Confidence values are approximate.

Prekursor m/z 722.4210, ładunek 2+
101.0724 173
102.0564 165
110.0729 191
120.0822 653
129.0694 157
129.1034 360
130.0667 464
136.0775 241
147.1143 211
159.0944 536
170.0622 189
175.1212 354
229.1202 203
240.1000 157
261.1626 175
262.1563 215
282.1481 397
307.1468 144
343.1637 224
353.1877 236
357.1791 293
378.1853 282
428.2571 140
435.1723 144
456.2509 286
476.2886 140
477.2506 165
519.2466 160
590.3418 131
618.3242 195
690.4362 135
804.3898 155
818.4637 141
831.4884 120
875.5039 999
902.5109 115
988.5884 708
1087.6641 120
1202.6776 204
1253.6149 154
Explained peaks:
  175.12 y1
  262.16 y2
  476.29 y4
  875.50 y8
  988.59 y9
  1087.66 y10
  1202.68 y11
  129.07 b2
  357.18 b4
  456.25 b5
  101.07 a2
  428.26 a5
Suggested sequence: GAIDVIGQTITISR
Assignment confidence: confident, 99%
PTMs: none | Precursor mass error: +12.6 ppm | Explained intensity: 37% | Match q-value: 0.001 | From protein: Pre-mRNA 3'-end-processing factor FIP1 (FIP1L1, Q6UN15) | Protein positions: 312-325 | Cleavage: one end was not made by the enzyme | Order not shown by the fragments: G1-A2, G7-I10, T11-I12

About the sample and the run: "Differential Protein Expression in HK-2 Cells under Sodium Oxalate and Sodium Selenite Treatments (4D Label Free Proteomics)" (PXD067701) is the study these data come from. Sampled organism(s): Homo sapiens. Sample conditions: strain: HK-2; material: cells. The proteins had been digested by trypsin. Which instrument and fragmentation? Q Exactive and HCD.